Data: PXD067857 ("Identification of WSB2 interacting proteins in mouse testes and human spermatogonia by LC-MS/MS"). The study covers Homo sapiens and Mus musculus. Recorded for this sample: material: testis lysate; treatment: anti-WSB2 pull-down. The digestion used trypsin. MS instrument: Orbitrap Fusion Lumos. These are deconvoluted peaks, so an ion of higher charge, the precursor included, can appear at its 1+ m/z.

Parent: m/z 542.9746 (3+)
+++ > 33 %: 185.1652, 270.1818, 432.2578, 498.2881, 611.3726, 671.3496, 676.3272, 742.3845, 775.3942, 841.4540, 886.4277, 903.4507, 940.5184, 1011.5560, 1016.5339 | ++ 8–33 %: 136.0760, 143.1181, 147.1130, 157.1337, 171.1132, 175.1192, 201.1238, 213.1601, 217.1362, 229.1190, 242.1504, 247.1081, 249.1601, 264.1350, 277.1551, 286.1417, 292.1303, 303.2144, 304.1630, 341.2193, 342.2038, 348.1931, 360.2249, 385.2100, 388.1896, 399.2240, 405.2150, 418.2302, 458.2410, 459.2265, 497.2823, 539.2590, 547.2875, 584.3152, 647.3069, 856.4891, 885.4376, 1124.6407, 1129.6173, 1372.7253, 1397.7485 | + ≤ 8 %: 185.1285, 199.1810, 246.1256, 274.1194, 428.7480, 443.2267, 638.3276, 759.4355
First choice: (fo)-LKEVLLQVEDERK
Probability: 50%
Could also be: LK(fo)EVLLQVEDERK (40%)
These differ only in where the modification sits.
Protein match: Myosin-11 (Myh11, O08638) | Taxon: Mus musculus
Fragment ions for the leading candidate:
* 147.1130 = y1
* 270.1818 = b2
* 303.2144 = y2
* 341.2193 = int(LQV)
* 342.2038 = int(EVL)
* 399.2240 = b3
* 432.2578 = y3
* 443.2267 = y7-H2O^2
* 498.2881 = b4
* 547.2875 = y4
* 611.3726 = b5
* 676.3272 = y5
* 775.3942 = y6
* 885.4376 = y7-H2O
* 886.4277 = y7-NH3
* 903.4507 = y7
* 1016.5339 = y8
* 1129.6173 = y9